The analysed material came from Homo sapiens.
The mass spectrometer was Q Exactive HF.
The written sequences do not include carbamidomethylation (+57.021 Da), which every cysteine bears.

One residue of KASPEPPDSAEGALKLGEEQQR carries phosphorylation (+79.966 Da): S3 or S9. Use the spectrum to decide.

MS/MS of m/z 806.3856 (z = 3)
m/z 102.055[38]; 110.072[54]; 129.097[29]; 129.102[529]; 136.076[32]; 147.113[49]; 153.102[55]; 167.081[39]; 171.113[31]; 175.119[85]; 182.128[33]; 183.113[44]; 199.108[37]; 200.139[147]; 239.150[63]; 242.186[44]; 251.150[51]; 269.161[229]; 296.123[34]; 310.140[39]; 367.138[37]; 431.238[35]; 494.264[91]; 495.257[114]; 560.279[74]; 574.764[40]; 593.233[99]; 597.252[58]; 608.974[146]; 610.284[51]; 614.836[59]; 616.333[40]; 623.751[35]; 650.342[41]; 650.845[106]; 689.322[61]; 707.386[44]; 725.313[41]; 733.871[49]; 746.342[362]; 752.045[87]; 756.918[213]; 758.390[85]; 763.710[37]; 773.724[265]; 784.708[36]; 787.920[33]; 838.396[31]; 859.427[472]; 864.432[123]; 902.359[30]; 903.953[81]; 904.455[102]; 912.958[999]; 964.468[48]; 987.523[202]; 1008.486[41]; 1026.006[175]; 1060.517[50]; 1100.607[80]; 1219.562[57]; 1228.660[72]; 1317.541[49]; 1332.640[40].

Ion evidence (y(16)++ at 864.432, y(17)++ at 912.958 and y(19)++ at 1026.006) fits S3, not S9. The modification sits at S3, so the peptide is KAS(ph)PEPPDSAEGALKLGEEQQR.

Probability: 0.99
What each peak is: 102.06 immonium E; 171.11 LG internal; 175.12 y(1); 182.13 b(2)-H2O; 183.11 b(2)-NH3; 200.14 b(2); 242.19 LK internal; 269.16 b(3)-H3PO4; 310.14 PPD internal; 367.14 b(3); 431.24 y(3); 494.26 y(8)++; 495.26 b(5)-H3PO4; 560.28 y(4); 574.76 b(12)-H3PO4++; 593.23 b(5); 597.25 PPDSAE internal; 610.28 b(13)-H3PO4++; 614.84 y(11)++; 623.75 b(12)++; 689.32 y(5); 746.34 y(6); 758.39 y(14)++; 773.72 precursor-H3PO4+++; 859.43 y(7); 864.43 y(16)++; 902.36 b(8); 903.95 y(17)-H2O++; 904.46 y(17)-H2O++ iso1; 912.96 y(17)++; 987.52 y(8); 1026.01 y(19)++; 1060.52 y(20)-H3PO4++; 1100.61 y(9); 1219.56 b(13)-H3PO4; 1228.66 y(11); 1317.54 b(13); 1332.64 b(14)-H3PO4